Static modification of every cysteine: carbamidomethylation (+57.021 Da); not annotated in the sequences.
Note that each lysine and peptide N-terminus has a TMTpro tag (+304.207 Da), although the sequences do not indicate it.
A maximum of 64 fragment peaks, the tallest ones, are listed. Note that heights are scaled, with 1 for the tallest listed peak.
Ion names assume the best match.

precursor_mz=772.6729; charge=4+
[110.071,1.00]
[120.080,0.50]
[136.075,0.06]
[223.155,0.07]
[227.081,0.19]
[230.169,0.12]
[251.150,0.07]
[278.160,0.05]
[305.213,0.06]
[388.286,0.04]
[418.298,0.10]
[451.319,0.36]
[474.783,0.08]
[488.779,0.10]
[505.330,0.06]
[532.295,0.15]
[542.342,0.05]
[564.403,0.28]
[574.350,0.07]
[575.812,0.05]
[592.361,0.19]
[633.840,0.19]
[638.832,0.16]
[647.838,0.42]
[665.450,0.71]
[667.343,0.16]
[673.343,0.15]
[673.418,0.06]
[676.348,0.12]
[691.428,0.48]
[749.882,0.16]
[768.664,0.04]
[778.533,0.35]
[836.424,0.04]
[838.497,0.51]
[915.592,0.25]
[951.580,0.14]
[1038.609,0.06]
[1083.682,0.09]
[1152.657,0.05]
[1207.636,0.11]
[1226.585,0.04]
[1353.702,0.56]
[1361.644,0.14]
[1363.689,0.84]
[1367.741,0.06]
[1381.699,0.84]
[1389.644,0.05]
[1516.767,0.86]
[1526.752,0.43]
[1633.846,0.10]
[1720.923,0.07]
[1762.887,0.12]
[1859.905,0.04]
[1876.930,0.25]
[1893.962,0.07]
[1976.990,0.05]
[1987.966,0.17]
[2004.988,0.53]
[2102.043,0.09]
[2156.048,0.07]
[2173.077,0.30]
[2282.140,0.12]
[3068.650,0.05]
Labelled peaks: {"110.071": "Imm-H", "120.080": "Imm-F", "223.155": "internal HL-28", "251.150": "internal HL", "305.213": "intact tag", "418.298": "b1", "451.319": "y1", "505.330": "b2", "542.342": "y7^2+", "564.403": "y2", "574.350": "b3-18", "592.361": "b3", "665.450": "y3", "673.418": "b4-18", "691.428": "b4", "778.533": "y4", "838.497": "b5", "915.592": "y5", "951.580": "b6", "1038.609": "b7", "1083.682": "y7", "1152.657": "b8", "1367.741": "b10", "1633.846": "b12", "1720.923": "y12", "1762.887": "b13", "1859.905": "b14-17", "1876.930": "b14", "1976.990": "a15", "1987.966": "b15-17", "2004.988": "b15", "2102.043": "b16", "2156.048": "b17-17", "2173.077": "b17"}
Leading candidate: LSSVFISNTNHEENQPAHLTLK [0.99]
Modifications: only the fixed ones | Elemental formula: C124[13C]14H221N33[15N]4O42 | Monoisotopic mass: 3086.6646 Da | Matched intensity: 53% | Bond coverage: 19 of 21 | Observed mass: 3086.662 Da

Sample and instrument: Enzyme used for proteolysis: trypsin. The measurements were made on Orbitrap Exploris 480. The software merged each recognised isotope cluster into one peak at charge 1.